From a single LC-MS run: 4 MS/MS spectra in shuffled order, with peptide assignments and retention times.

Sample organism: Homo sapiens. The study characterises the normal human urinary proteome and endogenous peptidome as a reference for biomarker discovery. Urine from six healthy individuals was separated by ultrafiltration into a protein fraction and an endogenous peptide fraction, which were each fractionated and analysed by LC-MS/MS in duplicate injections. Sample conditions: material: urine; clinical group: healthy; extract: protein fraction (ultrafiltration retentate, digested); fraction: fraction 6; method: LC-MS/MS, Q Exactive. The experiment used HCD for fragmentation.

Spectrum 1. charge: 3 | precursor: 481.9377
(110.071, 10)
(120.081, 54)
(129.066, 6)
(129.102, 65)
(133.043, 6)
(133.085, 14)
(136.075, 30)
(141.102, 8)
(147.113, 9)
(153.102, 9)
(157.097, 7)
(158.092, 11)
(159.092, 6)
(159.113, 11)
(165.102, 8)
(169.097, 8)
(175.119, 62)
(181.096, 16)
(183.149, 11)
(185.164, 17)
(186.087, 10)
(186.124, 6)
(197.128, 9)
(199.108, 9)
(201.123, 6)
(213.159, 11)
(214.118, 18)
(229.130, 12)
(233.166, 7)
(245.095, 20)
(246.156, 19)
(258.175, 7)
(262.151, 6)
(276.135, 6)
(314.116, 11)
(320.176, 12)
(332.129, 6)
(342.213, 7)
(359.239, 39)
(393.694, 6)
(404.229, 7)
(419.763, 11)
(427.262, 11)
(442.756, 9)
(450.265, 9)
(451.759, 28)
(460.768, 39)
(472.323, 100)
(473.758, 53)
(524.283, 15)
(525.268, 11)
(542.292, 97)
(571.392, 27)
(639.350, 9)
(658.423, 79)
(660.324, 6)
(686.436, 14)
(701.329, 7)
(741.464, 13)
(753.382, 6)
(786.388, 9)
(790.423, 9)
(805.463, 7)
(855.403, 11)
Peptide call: KNALDPM(+15.99)SVLLAR
Conf.: firm
Ion assignments:
158.092,y_1-NH3
175.119,y_1
185.164,int(VL-CO)
186.087,int(NA)
213.159,int(VL)
229.130,y_2-NH3
245.095,int(PM(+15.99))
246.156,y_2
314.116,int(PM(+15.99)S-H2O)
320.176,b_6^2
332.129,int(PM(+15.99)S)
342.213,y_3-NH3
359.239,y_3
393.694,b_7^2
419.763,y_8-CH4SO^2
427.262,b_4
442.756,y_8-H2O^2
451.759,y_8^2
472.323,y_4
524.283,b_5-H2O
525.268,b_5-NH3
542.292,b_5
571.392,y_5
639.350,b_6
658.423,y_6
741.464,y_7-CH4SO
805.463,y_7
855.403,b_8-H2O
Recorded at 31.4 min

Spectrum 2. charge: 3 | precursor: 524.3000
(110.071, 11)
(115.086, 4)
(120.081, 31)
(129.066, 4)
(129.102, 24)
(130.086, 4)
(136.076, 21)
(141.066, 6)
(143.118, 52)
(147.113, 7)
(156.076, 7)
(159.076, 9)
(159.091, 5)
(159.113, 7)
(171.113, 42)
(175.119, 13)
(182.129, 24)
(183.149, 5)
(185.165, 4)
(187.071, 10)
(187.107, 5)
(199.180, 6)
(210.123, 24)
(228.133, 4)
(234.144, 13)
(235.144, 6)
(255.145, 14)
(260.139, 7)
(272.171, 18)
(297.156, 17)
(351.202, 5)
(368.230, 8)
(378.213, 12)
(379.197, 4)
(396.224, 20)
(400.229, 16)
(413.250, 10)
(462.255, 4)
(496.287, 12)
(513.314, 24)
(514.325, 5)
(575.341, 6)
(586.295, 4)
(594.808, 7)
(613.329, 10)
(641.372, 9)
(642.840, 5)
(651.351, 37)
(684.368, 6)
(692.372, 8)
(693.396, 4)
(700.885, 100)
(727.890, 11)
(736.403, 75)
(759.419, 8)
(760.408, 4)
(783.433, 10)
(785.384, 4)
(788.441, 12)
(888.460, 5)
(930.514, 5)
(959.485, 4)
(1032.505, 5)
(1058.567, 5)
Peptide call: VAVLREDFQIQPR
Conf.: good
Ion assignments:
120.081,imm F
143.118,a_2
171.113,b_2
175.119,y_1
255.145,y_2-NH3
272.171,y_2
400.229,y_3
496.287,y_4-NH3
513.314,y_4
586.295,y_9-NH3^2
594.808,y_9^2
641.372,y_5
642.840,y_10-NH3^2
651.351,y_10^2
692.372,y_11-NH3^2
700.885,y_11^2
727.890,y_12-NH3^2
736.403,y_12^2
783.433,b_7
788.441,y_6
1032.505,y_8
1058.567,b_9
Recorded at 30.4 min

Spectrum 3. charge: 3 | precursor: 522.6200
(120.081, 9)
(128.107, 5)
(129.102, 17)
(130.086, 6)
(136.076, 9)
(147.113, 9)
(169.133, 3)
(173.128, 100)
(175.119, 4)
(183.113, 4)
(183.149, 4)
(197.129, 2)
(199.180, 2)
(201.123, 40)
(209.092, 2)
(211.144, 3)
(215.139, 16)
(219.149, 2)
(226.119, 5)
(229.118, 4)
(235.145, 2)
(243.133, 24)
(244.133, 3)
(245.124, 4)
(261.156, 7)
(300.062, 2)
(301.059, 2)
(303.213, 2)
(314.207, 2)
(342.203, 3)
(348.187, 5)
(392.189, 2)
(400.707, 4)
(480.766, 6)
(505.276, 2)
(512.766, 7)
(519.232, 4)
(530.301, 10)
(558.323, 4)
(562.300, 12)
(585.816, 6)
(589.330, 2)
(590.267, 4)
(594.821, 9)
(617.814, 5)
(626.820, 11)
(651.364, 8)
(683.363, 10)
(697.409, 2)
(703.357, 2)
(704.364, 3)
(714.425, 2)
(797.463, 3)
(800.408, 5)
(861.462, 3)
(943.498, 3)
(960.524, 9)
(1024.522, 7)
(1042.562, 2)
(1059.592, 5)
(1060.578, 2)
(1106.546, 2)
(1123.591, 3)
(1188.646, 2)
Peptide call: SLIEVYM(+15.99)RPLSNK
Conf.: good
Ion assignments:
129.102,y_1-H2O
130.086,y_1-NH3
136.076,imm Y
147.113,y_1
173.128,a_2
183.113,b_2-H2O
183.149,int(PL-CO)
201.123,b_2
211.144,int(PL)
215.139,int(IE-CO)
229.118,int(EV)
243.133,int(IE)
261.156,y_2
314.207,b_3
342.203,int(IEV)
348.187,y_3
480.766,y_8-CH4SO^2
512.766,y_8^2
530.301,y_9-CH4SO^2
558.323,y_5
562.300,y_9^2
594.821,y_10-CH4SO^2
617.814,y_10-H2O^2
626.820,y_10^2
651.364,y_11-CH4SO^2
683.363,y_11^2
714.425,y_6
797.463,y_7-CH4SO
861.462,y_7
960.524,y_8-CH4SO
1024.522,y_8
1059.592,y_9-CH4SO
1123.591,y_9
Recorded at 28.5 min

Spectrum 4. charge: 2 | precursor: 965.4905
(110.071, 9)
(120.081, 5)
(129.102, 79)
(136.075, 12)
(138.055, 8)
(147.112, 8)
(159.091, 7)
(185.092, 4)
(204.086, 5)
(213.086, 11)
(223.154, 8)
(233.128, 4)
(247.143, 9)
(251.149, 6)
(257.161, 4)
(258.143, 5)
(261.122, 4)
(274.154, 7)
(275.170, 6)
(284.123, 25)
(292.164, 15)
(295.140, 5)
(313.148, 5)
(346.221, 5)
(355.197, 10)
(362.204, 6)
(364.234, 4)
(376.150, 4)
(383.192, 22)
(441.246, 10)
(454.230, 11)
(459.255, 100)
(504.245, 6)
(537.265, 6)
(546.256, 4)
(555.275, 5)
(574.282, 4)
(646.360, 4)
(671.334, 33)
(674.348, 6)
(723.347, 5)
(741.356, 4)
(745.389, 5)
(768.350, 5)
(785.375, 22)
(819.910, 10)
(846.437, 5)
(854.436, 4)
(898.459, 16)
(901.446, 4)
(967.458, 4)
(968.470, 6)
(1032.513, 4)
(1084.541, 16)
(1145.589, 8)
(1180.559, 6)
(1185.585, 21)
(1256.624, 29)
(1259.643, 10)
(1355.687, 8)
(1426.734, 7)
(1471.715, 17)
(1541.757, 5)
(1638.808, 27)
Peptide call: KYPDAVATWLNPDPSQK
Conf.: firm
Ion assignments:
129.102,y_1-H2O
136.075,imm Y
147.112,y_1
159.091,imm W
185.092,int(PS)
213.086,int(PD)
233.128,int(YP-CO)
257.161,y_2-H2O
258.143,y_2-NH3
261.122,int(YP)
274.154,b_2-H2O
275.170,y_2
284.123,int(PDA)
292.164,b_2
295.140,int(PSQ-H2O)
313.148,int(PSQ)
362.204,y_3
376.150,int(YPD)
383.192,int(PDAV)
441.246,y_4-H2O
454.230,int(PDAVA)
459.255,y_4
504.245,b_4
555.275,int(PDAVAT)
574.282,y_5
671.334,y_6
674.348,b_6
745.389,b_7
768.350,y_7-NH3
785.375,y_7
819.910,y_15^2
846.437,b_8
898.459,y_8
901.446,y_16^2
1032.513,b_9
1084.541,y_9
1145.589,b_10
1185.585,y_10
1256.624,y_11
1259.643,b_11
1355.687,y_12
1426.734,y_13
1471.715,b_13
1541.757,y_14
1638.808,y_15
Recorded at 35.3 min